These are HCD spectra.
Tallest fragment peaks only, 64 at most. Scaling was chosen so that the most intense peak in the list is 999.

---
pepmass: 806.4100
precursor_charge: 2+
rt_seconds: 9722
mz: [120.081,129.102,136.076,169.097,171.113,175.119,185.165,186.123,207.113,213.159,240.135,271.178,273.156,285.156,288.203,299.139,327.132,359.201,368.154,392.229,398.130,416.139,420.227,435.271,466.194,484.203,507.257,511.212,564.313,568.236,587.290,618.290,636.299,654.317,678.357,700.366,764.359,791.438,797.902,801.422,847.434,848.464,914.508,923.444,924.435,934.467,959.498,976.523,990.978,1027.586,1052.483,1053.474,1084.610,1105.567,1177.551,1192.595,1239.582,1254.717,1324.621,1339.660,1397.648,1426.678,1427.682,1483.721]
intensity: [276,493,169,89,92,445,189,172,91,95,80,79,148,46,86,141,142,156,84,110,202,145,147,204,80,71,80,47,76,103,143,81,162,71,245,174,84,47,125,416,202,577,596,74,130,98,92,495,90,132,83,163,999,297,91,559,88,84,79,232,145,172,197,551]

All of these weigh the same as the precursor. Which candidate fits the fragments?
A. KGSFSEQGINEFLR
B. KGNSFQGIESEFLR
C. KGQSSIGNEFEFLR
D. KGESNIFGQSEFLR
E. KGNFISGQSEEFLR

Option A: KGSFSEQGINEFLR. Match counts for b and y ions: 21 for A, 9 for B, 9 for C, 9 for D and 10 for E.

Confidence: 99%
Interpreted peaks: y7 at 848.464 | y10 at 1192.595 | y13 at 1483.721 | y8 at 976.523 | y1 at 175.119 | y9 at 1105.567 | imm. F at 120.081 | y5 at 678.357 | y11 at 1339.660 | y3 at 435.271 | b2 at 186.123 | b6 at 636.299 | b3 at 273.156 | b4 at 420.227 | p-NH3^2+ at 797.902 | a4 at 392.229 | b9 at 934.467 | GI internal at 171.113 | y8-NH3 at 959.498 | b11 at 1177.551 | b2-NH3 at 169.097 | y2 at 288.203 | b7 at 764.359 | b6-H2O at 618.290 | b5 at 507.257 | b12 at 1324.621 | y2-NH3 at 271.178 | y4 at 564.313 | y6 at 791.438 | GIN internal at 285.156